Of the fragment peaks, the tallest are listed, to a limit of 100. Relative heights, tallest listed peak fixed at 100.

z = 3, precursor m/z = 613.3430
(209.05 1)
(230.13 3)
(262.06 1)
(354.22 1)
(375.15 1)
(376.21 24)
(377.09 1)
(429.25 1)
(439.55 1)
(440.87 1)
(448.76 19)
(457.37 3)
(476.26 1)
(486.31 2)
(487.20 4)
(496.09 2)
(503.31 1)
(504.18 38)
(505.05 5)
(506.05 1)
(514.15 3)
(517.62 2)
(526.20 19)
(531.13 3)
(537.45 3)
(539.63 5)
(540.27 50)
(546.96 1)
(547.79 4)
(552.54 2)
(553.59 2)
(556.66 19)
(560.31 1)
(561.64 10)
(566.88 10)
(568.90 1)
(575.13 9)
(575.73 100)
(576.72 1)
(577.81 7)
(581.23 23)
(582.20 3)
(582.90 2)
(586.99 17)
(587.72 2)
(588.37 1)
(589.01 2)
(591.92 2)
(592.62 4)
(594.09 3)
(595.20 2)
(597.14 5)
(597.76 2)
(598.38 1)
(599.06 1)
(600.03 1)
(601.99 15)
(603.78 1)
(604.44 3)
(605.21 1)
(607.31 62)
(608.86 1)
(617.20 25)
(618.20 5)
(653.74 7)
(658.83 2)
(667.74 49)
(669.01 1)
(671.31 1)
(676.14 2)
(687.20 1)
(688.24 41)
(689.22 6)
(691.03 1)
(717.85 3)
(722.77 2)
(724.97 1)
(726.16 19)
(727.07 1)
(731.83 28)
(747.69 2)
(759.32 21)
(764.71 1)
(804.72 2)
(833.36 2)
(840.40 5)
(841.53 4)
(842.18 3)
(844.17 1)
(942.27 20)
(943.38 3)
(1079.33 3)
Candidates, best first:
1. [TMT6plex]-NLGPDTDHAALQK[TMT6plex] - 99%
PTMs: a TMT 6/10/11-plex tag on the N-terminus and a TMT 6/10/11-plex tag on K13 | Calculated mass: 1837.0100 Da | Precursor error: -1.5 ppm | Intensity explained: 73% | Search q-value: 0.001 | Source protein: A-kinase anchor protein 9 (Akap9, Q70FJ1) | Protein positions: 3578-3590
Annotation: y1 (376.21), y1 isotope (377.09), y6^2+ (448.76), y2-NH3 (487.20), b3-H2O (496.09), y2 (504.18), y2 isotope (505.05), b3 (514.15), b8-H2O^2+ (531.13), b8^2+ (540.27), y8^2+ (556.66), b9-H2O^2+ (566.88), b9^2+ (575.73), b4-NH3 (594.09), prec-H2O^3+ (607.31), y3 (617.20), y3 isotope (618.20), y10-H2O^2+ (653.74), b11^2+ (667.74), y4 (688.24), y4 isotope (689.22), b12-H2O^2+ (722.77), b5 (726.16), b5 isotope (727.07), b12^2+ (731.83), y5 (759.32), b7 (942.27), b7 isotope (943.38), b8 (1079.33)

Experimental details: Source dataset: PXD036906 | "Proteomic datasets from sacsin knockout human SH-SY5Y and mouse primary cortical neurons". Organism of origin: Mus musculus. The proteins had been digested by trypsin. Ions fragmented via CID. Fragment m/z values are accurate only to about 0.5.